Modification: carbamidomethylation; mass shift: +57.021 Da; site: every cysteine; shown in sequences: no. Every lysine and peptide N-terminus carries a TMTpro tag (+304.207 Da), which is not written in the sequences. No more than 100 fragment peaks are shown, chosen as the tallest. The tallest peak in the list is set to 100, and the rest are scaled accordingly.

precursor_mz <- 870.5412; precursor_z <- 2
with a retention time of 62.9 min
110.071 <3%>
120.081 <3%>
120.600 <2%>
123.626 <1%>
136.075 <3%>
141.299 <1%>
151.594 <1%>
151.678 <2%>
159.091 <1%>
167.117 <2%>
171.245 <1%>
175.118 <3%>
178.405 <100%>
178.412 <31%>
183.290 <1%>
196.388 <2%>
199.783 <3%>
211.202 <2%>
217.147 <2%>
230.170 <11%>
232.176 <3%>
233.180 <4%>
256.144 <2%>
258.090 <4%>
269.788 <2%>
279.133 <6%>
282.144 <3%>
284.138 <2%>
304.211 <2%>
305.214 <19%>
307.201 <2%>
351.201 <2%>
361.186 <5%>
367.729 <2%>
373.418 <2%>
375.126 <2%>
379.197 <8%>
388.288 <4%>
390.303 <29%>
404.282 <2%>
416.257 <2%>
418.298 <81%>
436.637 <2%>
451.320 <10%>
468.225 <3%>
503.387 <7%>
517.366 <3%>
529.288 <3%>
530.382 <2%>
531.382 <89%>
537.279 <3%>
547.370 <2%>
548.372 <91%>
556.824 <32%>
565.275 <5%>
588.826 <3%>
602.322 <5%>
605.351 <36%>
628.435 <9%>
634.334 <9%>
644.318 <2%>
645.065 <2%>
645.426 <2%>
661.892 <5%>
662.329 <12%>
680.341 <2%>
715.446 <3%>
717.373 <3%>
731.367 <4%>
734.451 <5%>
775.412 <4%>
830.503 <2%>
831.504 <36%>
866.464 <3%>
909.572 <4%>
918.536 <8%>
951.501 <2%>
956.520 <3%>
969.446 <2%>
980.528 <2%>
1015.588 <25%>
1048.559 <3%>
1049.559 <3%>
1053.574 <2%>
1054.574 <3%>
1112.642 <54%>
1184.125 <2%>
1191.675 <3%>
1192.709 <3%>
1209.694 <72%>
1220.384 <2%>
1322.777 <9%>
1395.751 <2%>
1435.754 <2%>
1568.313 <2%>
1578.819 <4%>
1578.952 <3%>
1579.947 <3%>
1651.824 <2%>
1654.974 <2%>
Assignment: ILPPPSPWPK
Assignment confidence: 99%
Error: +2.7 ppm
Share of listed intensity explained: 67%
Cleavages seen: 9 of 9
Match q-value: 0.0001
Taxon: Homo sapiens
Measured neutral mass: 1739.068 Da
Order taken from the database: none
Peak identities: 159.091 Imm-W | 256.144 int. PW-CO | 282.144 int. PPS | 284.138 int. PW | 305.214 intact tag | 379.197 int. PPPS | 390.303 a1 | 418.298 b1 | 451.320 y1 | 468.225 int. PSPW | 503.387 a2 | 531.382 b2 | 548.372 y2 | 556.824 y7(2+) | 565.275 int. PPSPW | 605.351 y8(2+) | 628.435 b3 | 661.892 y9(2+) | 662.329 int. PPPSPW | 734.451 y3 | 831.504 y4 | 909.572 b6 | 918.536 y5 | 1015.588 y6 | 1112.642 y7 | 1191.675 y8-H2O | 1192.709 b8 | 1209.694 y8 | 1322.777 y9

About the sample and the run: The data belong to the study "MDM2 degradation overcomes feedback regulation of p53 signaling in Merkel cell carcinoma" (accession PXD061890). This one is from Homo sapiens. Digest: trypsin. Spectra were acquired by HCD fragmentation; the instrument was Orbitrap Fusion Lumos.